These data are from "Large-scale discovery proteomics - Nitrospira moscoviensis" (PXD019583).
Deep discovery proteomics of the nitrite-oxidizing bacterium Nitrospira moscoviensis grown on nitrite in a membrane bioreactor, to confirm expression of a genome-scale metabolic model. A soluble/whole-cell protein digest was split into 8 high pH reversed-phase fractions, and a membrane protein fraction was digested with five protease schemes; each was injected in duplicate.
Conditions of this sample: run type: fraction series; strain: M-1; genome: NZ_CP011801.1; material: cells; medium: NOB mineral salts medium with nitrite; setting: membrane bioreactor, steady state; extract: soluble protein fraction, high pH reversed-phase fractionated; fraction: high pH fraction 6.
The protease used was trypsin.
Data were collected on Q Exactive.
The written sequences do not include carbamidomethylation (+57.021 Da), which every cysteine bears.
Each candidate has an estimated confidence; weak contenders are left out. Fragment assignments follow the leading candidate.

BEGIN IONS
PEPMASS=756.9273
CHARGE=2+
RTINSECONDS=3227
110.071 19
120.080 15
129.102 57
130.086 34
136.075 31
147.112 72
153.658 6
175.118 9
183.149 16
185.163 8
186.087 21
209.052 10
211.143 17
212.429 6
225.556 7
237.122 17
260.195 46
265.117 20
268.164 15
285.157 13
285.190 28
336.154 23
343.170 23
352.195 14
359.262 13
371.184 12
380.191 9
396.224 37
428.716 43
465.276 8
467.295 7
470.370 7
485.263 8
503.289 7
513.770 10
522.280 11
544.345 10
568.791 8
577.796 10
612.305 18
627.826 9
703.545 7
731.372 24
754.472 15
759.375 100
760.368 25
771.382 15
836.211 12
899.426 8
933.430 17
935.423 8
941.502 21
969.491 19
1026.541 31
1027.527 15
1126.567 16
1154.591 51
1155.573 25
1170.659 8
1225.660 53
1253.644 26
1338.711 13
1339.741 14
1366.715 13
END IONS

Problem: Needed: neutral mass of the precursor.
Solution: Neutral mass = 2 × (m/z − 1.00728) = 1511.840 Da.

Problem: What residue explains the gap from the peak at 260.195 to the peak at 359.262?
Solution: The observed gap, 99.067, agrees with the residue mass of valine (V), 99.068.

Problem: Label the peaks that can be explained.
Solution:
  120.080 F immonium
  129.102 y1-H2O
  130.086 y1-NH3
  147.112 y1
  183.149 int(PL-CO)
  186.087 int(GQ)
  211.143 int(PL)
  260.195 y2
  268.164 int(PLG)
  343.170 b3
  359.262 y3
  371.184 b7-H2O++
  380.191 b7++
  396.224 int(PLGQ)
  428.716 b8++
  485.263 b9++
  513.770 b10++
  544.345 y5
  568.791 b11-H2O++
  577.796 b11++
  612.305 b6
  754.472 y7
  759.375 b7
  1026.541 b10
  1154.591 b11
  1225.660 a12
  1253.644 b12

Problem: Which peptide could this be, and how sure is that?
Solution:
1. RGEPATFPLGQVIK (confidence 99%)

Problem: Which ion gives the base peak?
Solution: The m/z 759.375 peak is b7, meaning the first 7 residues (RGEPATF), charge 1+.

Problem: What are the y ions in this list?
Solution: y1, y2, y3, y5 and y7.

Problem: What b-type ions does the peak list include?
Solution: b3, b6, b7, b8, b9, b10, b11 and b12.

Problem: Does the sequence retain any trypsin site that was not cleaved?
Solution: The count is 1, after R1.